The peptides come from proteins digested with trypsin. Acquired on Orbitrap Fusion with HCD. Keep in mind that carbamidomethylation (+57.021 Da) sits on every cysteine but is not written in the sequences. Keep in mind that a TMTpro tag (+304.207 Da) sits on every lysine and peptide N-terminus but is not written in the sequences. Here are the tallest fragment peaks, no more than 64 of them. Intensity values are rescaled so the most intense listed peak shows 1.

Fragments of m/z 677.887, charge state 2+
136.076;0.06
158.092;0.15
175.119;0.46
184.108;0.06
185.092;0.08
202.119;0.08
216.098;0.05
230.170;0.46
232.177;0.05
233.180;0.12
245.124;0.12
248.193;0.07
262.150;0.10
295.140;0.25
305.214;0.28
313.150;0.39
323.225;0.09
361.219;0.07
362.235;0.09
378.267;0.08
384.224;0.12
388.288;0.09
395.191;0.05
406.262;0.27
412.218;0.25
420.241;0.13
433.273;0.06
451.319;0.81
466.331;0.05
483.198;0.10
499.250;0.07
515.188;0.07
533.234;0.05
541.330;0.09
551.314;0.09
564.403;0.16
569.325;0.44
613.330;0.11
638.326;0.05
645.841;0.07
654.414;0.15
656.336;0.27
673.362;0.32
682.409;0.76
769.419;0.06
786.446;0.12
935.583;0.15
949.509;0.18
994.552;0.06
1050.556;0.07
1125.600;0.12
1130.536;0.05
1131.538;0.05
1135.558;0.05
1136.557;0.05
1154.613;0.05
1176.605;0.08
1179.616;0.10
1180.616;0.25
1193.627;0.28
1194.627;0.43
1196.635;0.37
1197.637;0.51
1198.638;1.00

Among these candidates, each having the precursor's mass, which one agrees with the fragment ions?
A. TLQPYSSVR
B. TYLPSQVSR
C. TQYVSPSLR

B, namely TYLPSQVSR. Match counts for b and y ions: 5 for A, 10 for B and 3 for C.

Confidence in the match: high, 99%
Peak identities: immonium Y at 136.08, y1-17 at 158.09, y1 at 175.12, y2-17 at 245.12, y2 at 262.15, PSQ-18 internal at 295.14, cleaved tag at 305.21, PSQ internal at 313.15, y3 at 361.22, a1 at 378.27, b1 at 406.26, PSQV internal at 412.22, PSQVS internal at 499.25, a2 at 541.33, b2-18 at 551.31, b2 at 569.33, a3 at 654.41, y6-17 at 656.34, y6 at 673.36, b3 at 682.41, y7-17 at 769.42, y7 at 786.45, y8 at 949.51, b6 at 994.55